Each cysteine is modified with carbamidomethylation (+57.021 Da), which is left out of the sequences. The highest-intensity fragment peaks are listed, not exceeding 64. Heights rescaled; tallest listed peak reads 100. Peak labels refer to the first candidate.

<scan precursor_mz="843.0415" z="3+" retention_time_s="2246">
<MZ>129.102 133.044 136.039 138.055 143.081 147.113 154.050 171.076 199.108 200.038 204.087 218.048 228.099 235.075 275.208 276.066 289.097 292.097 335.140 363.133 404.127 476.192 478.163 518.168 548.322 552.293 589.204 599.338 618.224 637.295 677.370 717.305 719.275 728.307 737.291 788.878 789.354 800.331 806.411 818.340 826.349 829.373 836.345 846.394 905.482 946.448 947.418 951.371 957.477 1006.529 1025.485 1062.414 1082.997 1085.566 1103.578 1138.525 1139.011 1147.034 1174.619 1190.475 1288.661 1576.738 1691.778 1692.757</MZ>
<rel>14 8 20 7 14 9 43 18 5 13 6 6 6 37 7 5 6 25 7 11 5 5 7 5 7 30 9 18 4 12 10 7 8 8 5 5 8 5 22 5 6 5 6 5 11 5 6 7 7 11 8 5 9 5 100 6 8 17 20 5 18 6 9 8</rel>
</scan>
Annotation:
- 147.113: y1
- 275.208: y2
- 548.322: y4
- 677.370: y5
- 806.411: y6
- 905.482: y7
- 1006.529: y8
- 1103.578: y9
- 552.293: y9 2+
- 1174.619: y10
- 1288.661: y11
- 1576.738: y13
- 788.878: y13 2+
- 1691.778: y14
- 846.394: y14 2+
- 946.448: y16 2+
- 1025.485: y18 2+
- 1082.997: y19 2+
- 1147.034: y21 2+
- 235.075: b2
- 292.097: b3
- 363.133: b4
- 478.163: b5
- 836.345: b9
- 951.371: b10
- 129.102: y1-H2O
- 1085.566: y9-H2O
- 1138.525: y21-NH3 2+
- 171.076: b2-CH4SO
- 228.099: b3-CH4SO
- 618.224: b7-H2O
- 719.275: b8-H2O
- 818.340: b9-H2O
- 335.140: a4
- 199.108: internal PT
- 276.066: internal DC
- 289.097: internal CQ
- 404.127: internal DCQ
- 518.168: internal DCQN
- 133.044: imm C(cam)
Peptide call: SM[Oxidation]GADGTTVDCQNAPTVEECLKK - 99%
Chemical formula: C100H167N29O41S3
Precursor mass error: -0.4 ppm
Intensity explained: 69%
Measured neutral mass: 2526.103 Da

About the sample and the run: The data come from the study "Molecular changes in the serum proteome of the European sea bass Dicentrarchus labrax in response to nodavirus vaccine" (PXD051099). Material from Dicentrarchus labrax was analysed. The study characterises the serum proteome of European sea bass by shotgun proteomics and compares serum from fish vaccinated against red-spotted grouper nervous necrosis nodavirus (RGNNV) with serum from unvaccinated fish. Digestion was done with trypsin. Analysis was carried out on Orbitrap Exploris 480.